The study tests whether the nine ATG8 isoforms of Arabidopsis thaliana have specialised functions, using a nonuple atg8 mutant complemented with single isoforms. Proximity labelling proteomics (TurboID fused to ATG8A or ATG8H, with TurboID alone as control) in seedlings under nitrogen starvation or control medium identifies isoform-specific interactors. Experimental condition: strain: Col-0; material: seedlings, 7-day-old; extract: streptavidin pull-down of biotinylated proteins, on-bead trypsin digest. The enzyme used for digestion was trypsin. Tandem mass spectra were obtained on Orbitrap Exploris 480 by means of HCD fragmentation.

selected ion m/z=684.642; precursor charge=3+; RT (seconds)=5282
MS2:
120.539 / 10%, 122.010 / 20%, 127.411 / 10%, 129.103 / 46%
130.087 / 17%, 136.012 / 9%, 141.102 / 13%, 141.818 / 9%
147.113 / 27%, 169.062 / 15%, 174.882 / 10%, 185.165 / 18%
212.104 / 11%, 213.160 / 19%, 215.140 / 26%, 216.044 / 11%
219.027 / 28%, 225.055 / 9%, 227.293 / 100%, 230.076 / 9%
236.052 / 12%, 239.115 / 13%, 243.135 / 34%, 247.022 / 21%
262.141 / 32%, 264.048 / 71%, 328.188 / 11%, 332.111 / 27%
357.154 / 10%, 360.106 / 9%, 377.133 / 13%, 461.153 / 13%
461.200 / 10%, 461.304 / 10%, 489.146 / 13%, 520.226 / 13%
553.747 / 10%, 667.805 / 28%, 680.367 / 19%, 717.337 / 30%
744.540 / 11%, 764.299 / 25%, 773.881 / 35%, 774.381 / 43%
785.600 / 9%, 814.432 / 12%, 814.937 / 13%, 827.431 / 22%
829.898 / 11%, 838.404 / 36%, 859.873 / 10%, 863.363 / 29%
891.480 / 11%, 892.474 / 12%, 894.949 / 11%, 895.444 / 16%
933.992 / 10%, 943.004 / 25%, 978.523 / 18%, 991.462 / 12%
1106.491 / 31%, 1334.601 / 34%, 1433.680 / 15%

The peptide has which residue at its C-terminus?
The residue is lysine (K).

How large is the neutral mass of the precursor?
The expression (m/z − 1.00728) × 3 evaluates to 2050.904 Da.

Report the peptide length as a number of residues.
The peptide has 17 residues.

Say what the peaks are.
y1 +K = 147.11 | y2 +D = 262.14 | y4 +EE = 520.23 | y6 +ED = 764.30 | y7 +V = 863.36 | y8 +K = 991.46 | y9 +D = 1106.49 | y9(2+) = 553.75 | y11 +DL = 1334.60 | y11(2+) = 667.81 | y12 +V = 1433.68 | y12(2+) = 717.34 | y13(2+) +L = 773.88 | y14(2+) +E = 838.40 | y15(2+) +L = 894.95 | b2 +C[+45.9877]N = 264.05 | b3 +L = 377.13 | y1-18 = 129.10 | y1-17 = 130.09 | y14-17(2+) = 829.90 | b2-17 = 247.02 | b3-17 = 360.11 | b4-17 = 489.15 | a1 = 122.01 | a2 = 236.05 | int(LV-28) = 185.17 | int(LV) = 213.16 | int(LE-28) = 215.14 | int(LE) = 243.14 | int(LVD) = 328.19 | y13(2+) iso1 = 774.38 | y15(2+) iso1 = 895.44

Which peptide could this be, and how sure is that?
C[+45.9877]NLELVDLDKVEDEEDK
Confidence in the match: high, 99%

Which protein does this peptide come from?
Glutamate synthase 1 [NADH], chloroplastic (GLT1, Q9LV03), residues 1572 to 1588; number of other genes with the same peptide: 3.